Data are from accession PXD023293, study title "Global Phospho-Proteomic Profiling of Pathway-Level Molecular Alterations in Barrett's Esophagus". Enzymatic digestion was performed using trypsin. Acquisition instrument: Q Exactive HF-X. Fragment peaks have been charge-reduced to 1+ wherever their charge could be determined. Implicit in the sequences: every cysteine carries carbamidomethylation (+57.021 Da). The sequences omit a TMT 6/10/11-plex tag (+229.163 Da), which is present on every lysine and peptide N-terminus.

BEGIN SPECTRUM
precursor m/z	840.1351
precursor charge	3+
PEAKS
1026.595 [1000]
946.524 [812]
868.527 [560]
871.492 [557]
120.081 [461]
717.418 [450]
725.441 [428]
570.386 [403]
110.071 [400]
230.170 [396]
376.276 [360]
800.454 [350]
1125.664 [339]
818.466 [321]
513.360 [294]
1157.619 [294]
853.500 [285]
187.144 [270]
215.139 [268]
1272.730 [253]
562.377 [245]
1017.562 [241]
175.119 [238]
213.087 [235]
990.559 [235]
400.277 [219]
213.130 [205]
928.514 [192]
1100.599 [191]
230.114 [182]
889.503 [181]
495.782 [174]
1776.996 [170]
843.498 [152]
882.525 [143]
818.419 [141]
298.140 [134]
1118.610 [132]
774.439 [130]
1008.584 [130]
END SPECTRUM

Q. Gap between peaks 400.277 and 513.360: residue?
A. Observed difference: 113.083. Matching residue: leucine or isoleucine (L/I). Residue mass: 113.084.

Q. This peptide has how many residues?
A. Peptide length = 24 residues.

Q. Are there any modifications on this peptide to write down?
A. Yes, this peptide carries oxidation on M5.

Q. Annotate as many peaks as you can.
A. 175.119 [y1 +R]; 868.527 [y8]; 1026.595 [y10 +GT]; 1125.664 [y11 +V]; 1272.730 [y12 +F]; 400.277 [b2 +AV]; 513.360 [b3 +I]; 570.386 [b4 +G]; 717.418 [b5 +M(ox)]; 818.466 [b6 +T]; 889.503 [b7 +A]; 946.524 [b8 +G]; 1017.562 [b9 +A]; 1118.610 [b10 +T]; 1008.584 [y10-H2O]; 800.454 [b6-H2O]; 871.492 [b7-H2O]; 882.525 [b8-CH4SO]; 928.514 [b8-H2O]; 1100.599 [b10-H2O]; 1157.619 [b11-H2O]; 230.114 [int(TAG)]; 298.140 [int(PAE)]; 120.081 [F immonium]; 230.170 [tag ion]

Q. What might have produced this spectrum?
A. AVIGM(ox)TAGATGAFVGTPAEVALIR
Reliability: almost certain

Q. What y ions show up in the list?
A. y1, y8, y10, y11 and y12.

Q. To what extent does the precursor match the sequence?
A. The error is +0.3 ppm, given a calculated m/z of 840.1349.

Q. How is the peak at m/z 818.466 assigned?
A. m/z 818.466 = b6; the first 6 residues (AVIGMT), charge 1+.

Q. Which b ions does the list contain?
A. b2, b3, b4, b5, b6, b7, b8, b9 and b10.